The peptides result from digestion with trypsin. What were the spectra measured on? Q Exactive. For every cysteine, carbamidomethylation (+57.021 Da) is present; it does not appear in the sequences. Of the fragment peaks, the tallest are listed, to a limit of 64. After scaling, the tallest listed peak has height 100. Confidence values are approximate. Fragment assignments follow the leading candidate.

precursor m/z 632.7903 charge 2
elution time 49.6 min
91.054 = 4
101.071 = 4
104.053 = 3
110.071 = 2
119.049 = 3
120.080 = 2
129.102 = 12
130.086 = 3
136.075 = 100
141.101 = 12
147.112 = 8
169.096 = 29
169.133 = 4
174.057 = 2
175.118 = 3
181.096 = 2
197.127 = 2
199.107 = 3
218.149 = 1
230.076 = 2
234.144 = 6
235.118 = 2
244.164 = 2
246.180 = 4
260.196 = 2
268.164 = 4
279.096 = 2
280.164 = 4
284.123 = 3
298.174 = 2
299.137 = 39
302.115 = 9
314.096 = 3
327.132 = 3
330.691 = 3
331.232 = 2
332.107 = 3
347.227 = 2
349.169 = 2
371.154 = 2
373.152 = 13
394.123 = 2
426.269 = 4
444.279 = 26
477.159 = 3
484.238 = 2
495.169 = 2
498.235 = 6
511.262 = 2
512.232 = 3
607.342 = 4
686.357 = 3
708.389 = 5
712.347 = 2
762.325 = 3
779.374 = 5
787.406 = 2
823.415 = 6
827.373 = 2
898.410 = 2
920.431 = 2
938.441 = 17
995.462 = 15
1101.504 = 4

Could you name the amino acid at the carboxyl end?
Lysine, i.e. K.

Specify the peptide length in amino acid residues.
The peptide has 10 residues.

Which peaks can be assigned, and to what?
129.10 (y1-18), 130.09 (y1-17), 136.08 (Imm-Y), 147.11 (y1), 181.10 (int. PT-18), 199.11 (int. PT), 246.18 (y2), 279.10 (int. YD), 280.16 (int. PTV-18), 298.17 (int. PTV), 299.14 (a2), 314.10 (int. DDT-18), 327.13 (b2), 332.11 (int. DDT), 347.23 (y3), 394.12 (int. YDD), 426.27 (y4-18), 444.28 (y4), 495.17 (int. YDDT), 607.34 (y5), 708.39 (y6), 823.42 (y7), 920.43 (y8-18), 938.44 (y8), 1101.50 (y9)

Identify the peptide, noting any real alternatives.
YYDDTYPTVK - 0.99
Looks chimeric with: APVPADSLYDSK (2+, m/z 631.82): 169.10 (b2), 234.14 (y2), 268.16 (b3), 349.17 (y3), 512.23 (y4), 712.35 (y6), 827.37 (y7), 898.41 (y8), 995.46 (y9)